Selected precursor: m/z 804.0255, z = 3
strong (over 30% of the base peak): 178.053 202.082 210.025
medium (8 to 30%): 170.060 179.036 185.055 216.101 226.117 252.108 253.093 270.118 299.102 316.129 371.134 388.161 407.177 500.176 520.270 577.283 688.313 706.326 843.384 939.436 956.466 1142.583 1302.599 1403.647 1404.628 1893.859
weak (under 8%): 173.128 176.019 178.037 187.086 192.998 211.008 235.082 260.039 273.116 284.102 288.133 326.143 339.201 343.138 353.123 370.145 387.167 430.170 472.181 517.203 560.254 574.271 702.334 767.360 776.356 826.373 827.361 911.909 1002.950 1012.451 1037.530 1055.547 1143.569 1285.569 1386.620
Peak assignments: 270.12 is y2, 407.18 is y3, 520.27 is y4, 577.28 is y5, 706.33 is y6, 843.38 is y7, 956.47 is y8, 1055.55 is y9, 1142.58 is y10, 1302.60 is y11, 1403.65 is y12, 702.33 is y12^2, 826.37 is y14^2, 911.91 is y16^2, 1893.86 is y17, 202.08 is b2, 388.16 is b3, 517.20 is b4, 252.11 is y2-H2O, 253.09 is y2-NH3, 560.25 is y5-NH3, 688.31 is y6-H2O, 939.44 is y8-NH3, 1037.53 is y9-H2O, 1285.57 is y11-NH3, 1386.62 is y12-NH3, 767.36 is y13-NH3^2, 1002.95 is y18-H2O^2, 185.06 is b2-NH3, 370.15 is b3-H2O, 371.13 is b3-NH3, 500.18 is b4-NH3, 288.13 is int WE-CO, 316.13 is int WE, 387.17 is int WEA, 430.17 is int NWE
Proposed peptide: SNWEAGNTFTC(cam)SVLHEGLHNH
Confidence in the match: 99%
Mods: carbamidomethylation on C11; Explained intensity: 54%; Backbone bonds with an ion: 16 of 20; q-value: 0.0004; Observed mass: 2409.055 Da; Peptide ends: one end was not made by the enzyme

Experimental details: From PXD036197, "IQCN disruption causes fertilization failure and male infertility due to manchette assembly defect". Sample origin: Mus musculus. For digestion, trypsin was used. Data were collected on Q Exactive HF. Multiply charged fragments may be listed at their singly charged m/z, since the data were charge-deconvoluted.